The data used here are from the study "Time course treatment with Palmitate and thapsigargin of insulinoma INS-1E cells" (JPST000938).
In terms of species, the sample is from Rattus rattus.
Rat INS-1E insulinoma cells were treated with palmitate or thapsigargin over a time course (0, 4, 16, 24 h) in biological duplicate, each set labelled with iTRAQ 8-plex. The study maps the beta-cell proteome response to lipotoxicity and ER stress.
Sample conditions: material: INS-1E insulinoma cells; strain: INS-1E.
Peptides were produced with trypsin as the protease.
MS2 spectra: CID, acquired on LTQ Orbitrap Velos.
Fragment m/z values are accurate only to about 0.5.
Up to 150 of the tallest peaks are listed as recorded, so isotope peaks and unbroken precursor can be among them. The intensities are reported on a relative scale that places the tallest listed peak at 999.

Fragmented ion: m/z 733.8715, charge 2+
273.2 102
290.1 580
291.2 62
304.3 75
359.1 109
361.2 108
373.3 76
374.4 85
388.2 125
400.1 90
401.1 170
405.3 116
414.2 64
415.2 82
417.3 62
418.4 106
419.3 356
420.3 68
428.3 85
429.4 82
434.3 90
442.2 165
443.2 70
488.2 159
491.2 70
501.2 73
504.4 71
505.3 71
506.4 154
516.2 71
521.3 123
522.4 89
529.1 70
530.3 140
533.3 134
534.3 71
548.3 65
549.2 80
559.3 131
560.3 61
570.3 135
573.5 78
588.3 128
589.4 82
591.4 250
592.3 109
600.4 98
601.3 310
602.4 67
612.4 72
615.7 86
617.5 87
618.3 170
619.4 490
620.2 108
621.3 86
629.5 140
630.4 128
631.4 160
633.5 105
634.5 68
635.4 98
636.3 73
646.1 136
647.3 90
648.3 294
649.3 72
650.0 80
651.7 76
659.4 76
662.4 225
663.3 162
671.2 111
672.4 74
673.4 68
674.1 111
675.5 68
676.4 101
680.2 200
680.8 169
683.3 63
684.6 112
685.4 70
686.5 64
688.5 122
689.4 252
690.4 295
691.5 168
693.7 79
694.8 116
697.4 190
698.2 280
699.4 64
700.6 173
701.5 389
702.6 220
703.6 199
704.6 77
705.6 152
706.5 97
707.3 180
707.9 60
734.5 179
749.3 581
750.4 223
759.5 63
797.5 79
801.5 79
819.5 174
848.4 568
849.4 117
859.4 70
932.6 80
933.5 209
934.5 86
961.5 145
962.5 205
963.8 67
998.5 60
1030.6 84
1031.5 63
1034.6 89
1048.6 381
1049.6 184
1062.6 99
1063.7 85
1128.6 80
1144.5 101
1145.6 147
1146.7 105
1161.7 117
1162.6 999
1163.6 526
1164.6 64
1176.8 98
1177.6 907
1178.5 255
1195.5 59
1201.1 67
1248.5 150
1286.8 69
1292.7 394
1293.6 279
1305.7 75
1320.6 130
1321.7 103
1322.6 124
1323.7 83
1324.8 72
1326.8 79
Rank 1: (itraq8)-NSLVTGGEDDR
Estimated probability: 99%
Other possibilities: -
Chemical formula: C52[13C]7H99N18[15N]O24; Share of listed intensity explained: 39%; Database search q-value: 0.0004; Observed mass: 1465.728 Da; Residues the ladder does not order: none
Explained peaks:
- 290.1: y2
- 405.3: y3
- 534.3: y4
- 648.3: y6
- 749.3: y7
- 848.4: y8
- 961.5: y9
- 1048.6: y10
- 419.3: b1
- 506.4: b2
- 619.4: b3
- 819.5: b5
- 933.5: b7
- 1062.6: b8
- 1177.6: b9
- 1292.7: b10
- 516.2: y4-H2O
- 488.2: b2-H2O
- 601.3: b3-H2O
- 701.5: b4-NH3
- 801.5: b5-H2O
- 859.4: b6-NH3
- 591.4: a3
- 690.4: a4
- 420.3: b1 M+1
- 620.2: b3 M+1
- 649.3: y6 M+1
- 702.6: b4-NH3 M+1
- 750.4: y7 M+1
- 849.4: y8 M+1
- 934.5: b7 M+1
- 1049.6: y10 M+1
- 1178.5: b9 M+1
- 1293.6: b10 M+1